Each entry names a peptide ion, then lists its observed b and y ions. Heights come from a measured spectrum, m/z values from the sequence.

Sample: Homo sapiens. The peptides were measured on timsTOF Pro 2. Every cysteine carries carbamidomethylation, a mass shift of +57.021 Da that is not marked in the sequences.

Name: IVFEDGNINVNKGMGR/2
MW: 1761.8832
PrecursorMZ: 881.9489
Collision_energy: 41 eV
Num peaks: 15
213.16 784 b2+
232.14 859 y2+
360.23 838 b3+
420.20 730 y4+
489.27 301 b4+
548.30 698 y5+
604.30 279 b5+
662.34 999 y6+
761.41 612 y7+
775.36 333 b7+
875.45 505 y8+
988.54 537 y9+
1159.60 226 y11+
1274.63 236 y12+
1550.74 269 y14+

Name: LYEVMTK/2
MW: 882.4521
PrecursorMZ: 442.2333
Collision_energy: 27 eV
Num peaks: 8
248.16 192 y2+
277.15 106 b2+
379.20 97 y3+
406.20 117 b3+
478.27 322 y4+
505.27 11 b4+
607.31 786 y5+
770.38 999 y6+

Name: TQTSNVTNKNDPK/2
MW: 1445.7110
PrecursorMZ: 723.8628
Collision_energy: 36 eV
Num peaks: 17
230.11 515 b2+
244.17 431 y2+
359.19 318 y3+
473.24 538 y4+
532.24 159 b5+
601.33 484 y5+
631.30 545 b6+
715.37 772 y6+
732.35 999 b7+
816.42 280 y7+
846.40 151 b8+
915.49 310 y8+
974.49 83 b9+
1029.53 333 y9+
1116.56 484 y10+
1203.56 598 b11+
1217.61 159 y11+

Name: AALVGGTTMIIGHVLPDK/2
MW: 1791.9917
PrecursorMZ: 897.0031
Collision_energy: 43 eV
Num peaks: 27
256.17 999 b3+
262.14 289 y2+
355.23 306 b4+
359.19 987 y3+
412.26 352 b5+
469.28 277 b6+
472.28 572 y4+
570.32 479 b7+
571.34 450 y5+
671.37 58 b8+
708.40 283 y6+
765.43 647 y7+
802.41 358 b9+
878.51 254 y8+
915.50 421 b10+
991.59 647 y9+
1028.58 335 b11+
1085.60 219 b12+
1122.63 554 y10+
1222.66 225 b13+
1223.68 237 y11+
1321.73 254 b14+
1324.73 508 y12+
1381.75 410 y13+
1434.81 219 b15+
1438.77 647 y14+
1537.84 144 y15+

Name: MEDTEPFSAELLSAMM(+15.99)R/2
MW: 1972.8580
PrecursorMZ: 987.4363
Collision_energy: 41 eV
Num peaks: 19
261.09 743 b2+
322.15 476 y2+
376.12 604 b3+
453.19 743 y3+
477.16 569 b4+
524.23 662 y4+
606.21 488 b5+
611.26 999 y5+
703.26 314 b6+
724.35 767 y6+
837.43 279 y7+
850.33 290 b7+
966.47 883 y8+
1008.40 616 b9+
1037.51 604 y9+
1124.54 232 y10+
1250.52 627 b11+
1368.67 418 y12+
1652.72 569 b15+

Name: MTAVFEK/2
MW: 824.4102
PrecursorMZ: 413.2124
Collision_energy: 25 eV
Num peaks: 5
276.16 401 y2+
423.22 144 y3+
522.29 340 y4+
593.33 646 y5+
694.38 999 y6+

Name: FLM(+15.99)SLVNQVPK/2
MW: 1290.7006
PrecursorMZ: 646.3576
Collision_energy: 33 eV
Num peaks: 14
244.17 627 y2+
343.23 569 y3+
408.20 416 b3+
495.23 452 b4+
585.34 328 y5+
608.31 408 b5+
684.40 510 y6+
707.38 73 b6+
797.49 715 y7+
884.52 999 y8+
949.48 423 b8+
1031.56 678 y9+
1048.55 204 b9+
1145.60 160 b10+

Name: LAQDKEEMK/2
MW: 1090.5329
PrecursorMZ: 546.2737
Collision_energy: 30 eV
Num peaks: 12
278.15 554 y2+
313.19 400 b3+
407.20 254 y3+
428.21 708 b4+
536.24 636 y4+
664.33 554 y5+
685.35 381 b6+
779.36 772 y6+
814.39 372 b7+
907.42 999 y7+
945.43 527 b8+
978.46 645 y8+

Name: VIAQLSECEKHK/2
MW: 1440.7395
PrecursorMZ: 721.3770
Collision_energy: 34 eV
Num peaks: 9
284.20 715 b3+
412.26 999 b4+
541.31 946 y4+
830.38 263 y6+
1030.49 421 b9+
1030.50 105 y8+
1158.56 305 y9+
1158.58 641 b10+
1229.59 579 y10+

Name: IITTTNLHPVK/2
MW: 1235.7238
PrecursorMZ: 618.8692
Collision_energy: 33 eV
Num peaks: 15
227.18 619 b2+
246.18 395 y2+
328.22 681 b3+
343.23 999 y3+
480.29 519 y4+
593.38 380 y5+
644.36 318 b6+
707.42 581 y6+
808.47 658 y7+
894.50 232 b8+
909.52 550 y8+
991.56 256 b9+
1010.56 604 y9+
1090.63 341 b10+
1123.65 279 y10+

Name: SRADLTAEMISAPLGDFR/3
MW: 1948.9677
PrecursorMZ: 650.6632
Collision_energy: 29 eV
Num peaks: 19
304.16 479 y5++
352.69 260 y6++
388.21 529 y7++
422.71 789 b8++
544.77 999 b10++
588.29 445 b11++
607.32 294 y5+
623.81 554 b12++
644.34 571 b6+
704.35 588 y13++
704.37 714 y6+
715.37 512 b7+
775.41 554 y7+
844.42 336 b8+
862.44 562 y8+
975.46 772 b9+
975.53 235 y9+
1106.57 327 y10+
1246.61 193 b12+

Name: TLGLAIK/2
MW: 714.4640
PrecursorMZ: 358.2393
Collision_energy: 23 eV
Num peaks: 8
260.20 343 y2+
272.16 158 b3+
331.23 163 y3+
385.24 118 b4+
444.32 214 y4+
456.28 171 b5+
501.34 999 y5+
614.42 338 y6+

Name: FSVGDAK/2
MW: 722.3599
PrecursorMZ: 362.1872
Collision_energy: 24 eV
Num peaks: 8
218.15 75 y2+
235.11 116 b2+
333.18 80 y3+
334.18 141 b3+
390.20 380 y4+
391.20 66 b4+
489.27 494 y5+
576.30 999 y6+